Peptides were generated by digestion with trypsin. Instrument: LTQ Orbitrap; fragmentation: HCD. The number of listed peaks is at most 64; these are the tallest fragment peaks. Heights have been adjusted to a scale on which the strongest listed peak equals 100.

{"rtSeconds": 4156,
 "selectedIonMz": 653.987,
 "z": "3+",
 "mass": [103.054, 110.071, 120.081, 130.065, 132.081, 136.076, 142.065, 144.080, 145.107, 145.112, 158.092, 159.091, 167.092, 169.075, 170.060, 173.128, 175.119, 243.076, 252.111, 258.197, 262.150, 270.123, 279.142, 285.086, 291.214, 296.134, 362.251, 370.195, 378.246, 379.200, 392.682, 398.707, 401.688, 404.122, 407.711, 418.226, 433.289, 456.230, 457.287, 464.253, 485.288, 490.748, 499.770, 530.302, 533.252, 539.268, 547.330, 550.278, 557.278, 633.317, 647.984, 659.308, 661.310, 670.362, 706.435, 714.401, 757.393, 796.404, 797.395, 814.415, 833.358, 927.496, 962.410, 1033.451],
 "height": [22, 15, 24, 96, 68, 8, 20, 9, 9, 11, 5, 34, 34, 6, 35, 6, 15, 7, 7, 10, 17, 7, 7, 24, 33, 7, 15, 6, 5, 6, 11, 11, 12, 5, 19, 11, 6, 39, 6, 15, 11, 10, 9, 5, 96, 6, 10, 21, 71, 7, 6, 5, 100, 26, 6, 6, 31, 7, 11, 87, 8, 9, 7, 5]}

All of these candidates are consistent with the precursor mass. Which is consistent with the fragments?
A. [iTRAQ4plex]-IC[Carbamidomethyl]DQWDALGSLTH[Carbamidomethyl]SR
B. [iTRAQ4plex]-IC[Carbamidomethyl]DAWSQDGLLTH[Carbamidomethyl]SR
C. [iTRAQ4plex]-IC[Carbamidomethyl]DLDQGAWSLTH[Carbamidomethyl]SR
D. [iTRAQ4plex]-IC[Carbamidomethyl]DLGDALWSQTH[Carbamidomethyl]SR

[iTRAQ4plex]-IC[Carbamidomethyl]DQWDALGSLTH[Carbamidomethyl]SR, listed as A. Looking at matched b and y ions, we get 18 for A, 9 for B, 11 for C and 8 for D.

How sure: 0.90
Peak annotations: 175.12 y1, 262.15 y2, 456.23 y3, 557.28 y4, 279.14 y4++, 670.36 y5, 757.39 y6, 379.20 y6++, 814.42 y7, 407.71 y7++, 927.50 y8, 464.25 y8++, 499.77 y9++, 418.23 b2, 533.25 b3, 661.31 b4, 962.41 b6, 1033.45 b7, 158.09 y1-NH3, 539.27 y4-H2O, 370.20 y6-H2O++, 796.40 y7-H2O, 797.40 y7-NH3, 398.71 y7-H2O++, 633.32 a4, 647.98 p-H2O+++, 296.13 int TH[Carbamidomethyl], 404.12 int C[Carbamidomethyl]DQ, 110.07 immonium H, 159.09 immonium W